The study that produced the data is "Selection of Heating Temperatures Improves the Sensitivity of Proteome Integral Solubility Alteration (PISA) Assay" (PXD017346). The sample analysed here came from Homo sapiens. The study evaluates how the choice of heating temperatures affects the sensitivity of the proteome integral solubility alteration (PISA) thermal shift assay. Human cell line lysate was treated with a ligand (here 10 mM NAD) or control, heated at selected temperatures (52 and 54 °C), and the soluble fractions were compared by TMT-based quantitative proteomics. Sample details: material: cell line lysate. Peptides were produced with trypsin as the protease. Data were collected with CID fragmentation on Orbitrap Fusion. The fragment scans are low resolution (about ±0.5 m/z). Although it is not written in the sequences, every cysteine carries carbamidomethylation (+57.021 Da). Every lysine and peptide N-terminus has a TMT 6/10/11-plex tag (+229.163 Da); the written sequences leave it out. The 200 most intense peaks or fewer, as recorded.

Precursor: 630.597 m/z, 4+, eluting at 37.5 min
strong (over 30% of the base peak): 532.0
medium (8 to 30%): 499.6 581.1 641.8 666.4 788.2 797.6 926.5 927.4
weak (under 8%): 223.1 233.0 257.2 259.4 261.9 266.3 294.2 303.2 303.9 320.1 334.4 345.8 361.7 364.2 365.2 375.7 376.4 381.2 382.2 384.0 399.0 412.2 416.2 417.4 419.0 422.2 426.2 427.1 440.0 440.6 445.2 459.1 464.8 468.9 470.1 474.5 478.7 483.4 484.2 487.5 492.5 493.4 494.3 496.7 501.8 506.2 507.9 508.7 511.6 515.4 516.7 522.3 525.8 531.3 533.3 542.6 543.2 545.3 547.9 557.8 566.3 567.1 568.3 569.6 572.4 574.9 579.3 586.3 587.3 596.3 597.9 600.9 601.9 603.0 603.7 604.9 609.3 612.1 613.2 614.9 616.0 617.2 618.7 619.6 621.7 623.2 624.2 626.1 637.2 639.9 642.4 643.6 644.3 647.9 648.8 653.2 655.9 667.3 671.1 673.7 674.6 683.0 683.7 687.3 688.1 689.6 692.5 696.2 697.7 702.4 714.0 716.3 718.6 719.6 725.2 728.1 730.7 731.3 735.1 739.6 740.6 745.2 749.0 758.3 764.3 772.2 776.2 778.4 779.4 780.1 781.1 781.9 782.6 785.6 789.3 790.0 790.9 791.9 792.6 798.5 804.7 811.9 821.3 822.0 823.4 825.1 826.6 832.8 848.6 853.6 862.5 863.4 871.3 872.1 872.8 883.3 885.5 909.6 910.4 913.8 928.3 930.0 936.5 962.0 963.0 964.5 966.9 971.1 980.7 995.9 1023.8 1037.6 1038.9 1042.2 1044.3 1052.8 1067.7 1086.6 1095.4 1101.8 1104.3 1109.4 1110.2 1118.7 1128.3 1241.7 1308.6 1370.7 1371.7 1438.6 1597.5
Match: KYEGGRELSDFISYLQR
Confidence in the match: almost certain
Elemental formula: C108[13C]8H181N27[15N]2O33; Cleavages seen: 8 of 16; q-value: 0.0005; Organism: Homo sapiens; Measured neutral mass: 2518.359 Da; Residues whose order the peaks leave open: Y2-E3, G4-E7, L8-D10, L15-R17
Assignments:
b1++: 294.2
y3+: 416.2
b10+++: 532.0
y4+: 579.3
b11+++: 581.1
b13-H2O+++: 641.8
y5+: 666.4
y5+ iso1: 667.3
y6+: 779.4
b10-H2O++: 788.2
b10++: 797.6
y14++: 821.3
b11++: 871.3
y7+: 926.5
b13-H2O++: 962.0
b13++: 971.1
b14++: 1052.8
y10+: 1241.7